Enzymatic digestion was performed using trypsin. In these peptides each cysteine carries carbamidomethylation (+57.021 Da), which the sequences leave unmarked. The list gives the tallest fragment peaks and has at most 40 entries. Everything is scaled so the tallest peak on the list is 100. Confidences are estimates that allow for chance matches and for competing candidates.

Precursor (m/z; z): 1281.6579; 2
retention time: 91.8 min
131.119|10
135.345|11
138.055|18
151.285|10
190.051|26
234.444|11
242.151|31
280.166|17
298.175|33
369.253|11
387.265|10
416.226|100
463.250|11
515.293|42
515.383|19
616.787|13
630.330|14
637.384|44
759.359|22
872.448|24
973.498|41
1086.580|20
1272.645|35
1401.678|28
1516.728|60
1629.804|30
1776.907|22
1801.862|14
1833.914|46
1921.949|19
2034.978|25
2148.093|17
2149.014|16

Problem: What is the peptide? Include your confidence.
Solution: LTTVLNSGFLDEWLTLEDVPSGR
Confidence: near certain, 99%

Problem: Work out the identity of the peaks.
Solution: 416.226 y4, 515.293 y5 +V, 630.330 y6 +D, 759.359 y7 +E, 872.448 y8 +L, 973.498 y9 +T, 1086.580 y10 +L, 1272.645 y11 +W, 1401.678 y12 +E, 1516.728 y13 +D, 1629.804 y14 +L, 1776.907 y15 +F, 1833.914 y16 +G, 2034.978 y18 +NS, 2148.093 y19 +L, 298.175 b3-18

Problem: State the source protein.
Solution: Extended synaptotagmin-1 (ESYT1, Q9BSJ8), residues 738 to 760.